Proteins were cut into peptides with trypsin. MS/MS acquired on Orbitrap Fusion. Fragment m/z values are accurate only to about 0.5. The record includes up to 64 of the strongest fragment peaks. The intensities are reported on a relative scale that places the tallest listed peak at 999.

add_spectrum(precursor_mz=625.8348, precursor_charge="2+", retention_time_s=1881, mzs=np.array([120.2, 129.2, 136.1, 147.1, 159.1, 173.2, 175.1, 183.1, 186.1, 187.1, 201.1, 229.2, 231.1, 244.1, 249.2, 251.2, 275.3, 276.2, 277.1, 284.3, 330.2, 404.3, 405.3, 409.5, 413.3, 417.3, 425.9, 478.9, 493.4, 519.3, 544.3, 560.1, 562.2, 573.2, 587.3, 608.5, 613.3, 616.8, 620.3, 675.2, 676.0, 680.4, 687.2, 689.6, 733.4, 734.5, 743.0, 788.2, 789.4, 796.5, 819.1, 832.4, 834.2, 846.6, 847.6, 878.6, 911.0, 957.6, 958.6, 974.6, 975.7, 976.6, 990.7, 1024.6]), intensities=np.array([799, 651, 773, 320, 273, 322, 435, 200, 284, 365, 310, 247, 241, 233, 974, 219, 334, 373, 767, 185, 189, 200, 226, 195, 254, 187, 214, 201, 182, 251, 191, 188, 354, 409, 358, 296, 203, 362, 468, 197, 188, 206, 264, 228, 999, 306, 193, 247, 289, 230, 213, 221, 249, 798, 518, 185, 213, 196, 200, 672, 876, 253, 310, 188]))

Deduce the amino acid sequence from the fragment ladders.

The neutral mass is 1249.655 Da for the 2+ precursor at m/z 625.8348.

We read the y series from the C-terminus, starting from water plus a proton (19.018):
y1 147.1: +128.1 = K/Q
y2 275.3: +128.2 = K/Q
y3 404.3: +129.0 = E
y4 519.3: +115.0 = D
y5 620.3: +101.0 = T
y6 733.4: +113.1 = L/I
y7 846.6: +113.2 = L/I
y8 975.7: +129.1 = E
Whole peptide (MH+) minus the last y ion: 275.0 = a mass that would fit C(+57.02) + D, or F + K/Q, or K/Q + M(+15.99)

b series, reading in from the N-terminus, initial value a proton (1.007):
b 129.2: +128.2 = a mass that would fit K/Q, or A + G
b 276.2: +147.0 = F
b 405.3: +129.1 = E

From these steps alone: <gap 128.2>FELLTDE(K/Q)(K/Q). I and L are not distinguished.

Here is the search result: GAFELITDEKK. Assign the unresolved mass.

The gap of 128.2 is GA, calculated 128.059.
The whole peptide comes to 1249.655 Da, against 1249.655 measured.

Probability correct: 0.99
Assignments:
147.1: y1
275.3: y2
404.3: y3
519.3: y4
620.3: y5
733.4: y6
846.6: y7
975.7: y8
562.2: y9(2+)
129.2: b2
276.2: b3
405.3: b4
957.6: y8-H2O
613.3: b6-H2O
958.6: b9-H2O or y8-NH3
616.8: prec-H2O(2+)
120.2: immonium F
734.5: y6 13C
847.6: y7 13C